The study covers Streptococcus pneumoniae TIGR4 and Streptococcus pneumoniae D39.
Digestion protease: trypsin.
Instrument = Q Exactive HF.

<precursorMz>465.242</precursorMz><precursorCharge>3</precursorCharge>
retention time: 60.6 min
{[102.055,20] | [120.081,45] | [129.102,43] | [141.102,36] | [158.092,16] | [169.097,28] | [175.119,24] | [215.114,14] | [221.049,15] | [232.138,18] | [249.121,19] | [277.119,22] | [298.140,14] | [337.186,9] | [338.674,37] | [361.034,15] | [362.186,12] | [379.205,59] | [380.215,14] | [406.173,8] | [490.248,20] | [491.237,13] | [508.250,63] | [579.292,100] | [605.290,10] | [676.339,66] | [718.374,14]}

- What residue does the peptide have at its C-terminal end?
  Arginine [R].

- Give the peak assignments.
  y1 at 175.119; y2 at 232.138; y3 at 379.205; y4 at 508.250; y5 at 579.292; y6 at 676.339; y6(2+) at 338.674; b6 at 718.374; y1-NH3 at 158.092; y2-NH3 at 215.114; y3-NH3 at 362.186; y4-H2O at 490.248; int AP-CO at 141.102; int AP at 169.097; int FE-CO at 249.121; int FE at 277.119; int EAP at 298.140; immonium E at 102.055; immonium F at 120.081

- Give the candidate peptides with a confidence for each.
  1) IKFEEAPAEFGR | very likely

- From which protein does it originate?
  Transcription termination/antitermination protein NusA (nusA, A0A0H2ZL13, Streptococcus pneumoniae), residues 93 to 104.

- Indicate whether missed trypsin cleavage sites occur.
  Total missed: 1 (after K2).

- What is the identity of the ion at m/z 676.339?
  The ion observed at m/z 676.339 is y6. It represents the last 6 residues (PAEFGR), charge 1+.

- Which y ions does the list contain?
  y1, y2, y3, y4, y5 and y6.